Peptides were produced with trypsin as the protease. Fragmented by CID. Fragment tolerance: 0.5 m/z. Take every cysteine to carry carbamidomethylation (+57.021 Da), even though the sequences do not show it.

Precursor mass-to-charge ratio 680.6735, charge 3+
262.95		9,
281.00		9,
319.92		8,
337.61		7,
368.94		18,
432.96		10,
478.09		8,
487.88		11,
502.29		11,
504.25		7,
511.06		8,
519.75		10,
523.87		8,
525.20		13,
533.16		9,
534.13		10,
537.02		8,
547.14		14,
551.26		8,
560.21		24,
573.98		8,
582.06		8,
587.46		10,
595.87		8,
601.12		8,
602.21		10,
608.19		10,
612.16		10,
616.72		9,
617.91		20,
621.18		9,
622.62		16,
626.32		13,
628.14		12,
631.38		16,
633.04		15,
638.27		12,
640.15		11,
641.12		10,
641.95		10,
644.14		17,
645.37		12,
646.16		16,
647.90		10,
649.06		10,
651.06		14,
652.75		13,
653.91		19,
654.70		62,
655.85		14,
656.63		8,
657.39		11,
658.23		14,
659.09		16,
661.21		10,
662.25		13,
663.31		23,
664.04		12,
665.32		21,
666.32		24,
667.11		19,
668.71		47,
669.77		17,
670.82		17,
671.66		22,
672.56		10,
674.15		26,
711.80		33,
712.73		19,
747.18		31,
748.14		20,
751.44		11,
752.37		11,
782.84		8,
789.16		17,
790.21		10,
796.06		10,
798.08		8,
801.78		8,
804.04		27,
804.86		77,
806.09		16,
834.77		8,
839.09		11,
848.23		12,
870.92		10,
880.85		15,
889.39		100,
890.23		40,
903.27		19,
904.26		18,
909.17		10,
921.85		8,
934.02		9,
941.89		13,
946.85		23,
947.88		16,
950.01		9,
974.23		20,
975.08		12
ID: FDGLNAPETVANDPVIAFK + a sodium ion in place of a proton (+21.982 Da) (site open) - 90%
Observed mass: 2038.999 Da
Fragment assignments:
| m/z | ion |
|---|---|
| 262.95 | b2 |
| 319.92 | b3 |
| 337.61 | y6++ |
| 432.96 | b4 |
| 478.09 | y4 |
| 537.02 | y10++ |
| 547.14 | b5 |
| 601.12 | b6-NH3 |
| 617.91 | b6 |
| 626.32 | b12++ |
| 663.31 | y12++ |
| 674.15 | y6 |
| 711.80 | y13++ |
| 747.18 | y14++ |
| 789.16 | y7 |
| 790.21 | y7 iso1 |
| 804.86 | y15++ |
| 889.39 | y17++ |
| 903.27 | y8 |
| 946.85 | y18++ |
| 974.23 | y9 |
| 975.08 | y9 iso1 |